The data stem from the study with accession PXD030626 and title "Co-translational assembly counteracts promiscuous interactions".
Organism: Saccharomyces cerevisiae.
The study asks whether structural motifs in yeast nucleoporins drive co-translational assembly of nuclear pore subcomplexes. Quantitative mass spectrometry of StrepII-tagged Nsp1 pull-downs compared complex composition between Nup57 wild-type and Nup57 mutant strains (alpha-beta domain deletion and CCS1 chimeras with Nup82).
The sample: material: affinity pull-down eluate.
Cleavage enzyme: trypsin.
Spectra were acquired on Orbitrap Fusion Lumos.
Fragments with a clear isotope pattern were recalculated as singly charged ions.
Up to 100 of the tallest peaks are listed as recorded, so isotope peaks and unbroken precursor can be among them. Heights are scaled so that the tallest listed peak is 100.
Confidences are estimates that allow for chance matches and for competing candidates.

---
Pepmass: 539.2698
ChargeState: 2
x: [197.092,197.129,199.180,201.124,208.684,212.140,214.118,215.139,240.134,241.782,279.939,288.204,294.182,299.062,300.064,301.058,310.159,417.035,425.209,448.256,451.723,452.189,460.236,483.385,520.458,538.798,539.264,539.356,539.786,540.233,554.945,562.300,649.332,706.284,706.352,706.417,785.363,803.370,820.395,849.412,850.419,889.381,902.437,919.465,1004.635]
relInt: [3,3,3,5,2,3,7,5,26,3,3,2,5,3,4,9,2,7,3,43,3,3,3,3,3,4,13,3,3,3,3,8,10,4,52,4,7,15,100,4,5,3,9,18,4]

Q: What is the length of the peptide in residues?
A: It contains 11 residues.

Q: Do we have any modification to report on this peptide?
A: The answer is no.

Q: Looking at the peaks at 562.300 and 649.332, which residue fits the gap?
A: A gap of 87.032 fits serine (S), residue mass 87.032.

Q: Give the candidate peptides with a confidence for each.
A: GTVNGSNPGFK
Assignment confidence: almost certain

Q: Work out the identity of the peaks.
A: 201.12 = internal-TV, 214.12 = internal-VN, 240.13 = b3-H2O, 294.18 = y2, 448.26 = y4, 451.72 = y9-NH3^2+, 460.24 = y9^2+, 562.30 = y5, 649.33 = y6, 706.35 = y7, 803.37 = y8-NH3, 820.40 = y8, 902.44 = y9-NH3, 919.47 = y9

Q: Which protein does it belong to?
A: Peroxisomal membrane protein import receptor PEX19 (PEX19, Q07418), residues 130 to 140.

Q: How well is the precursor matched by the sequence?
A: The expected m/z is 539.2698, making the error 0.0 ppm.

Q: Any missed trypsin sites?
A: No, none.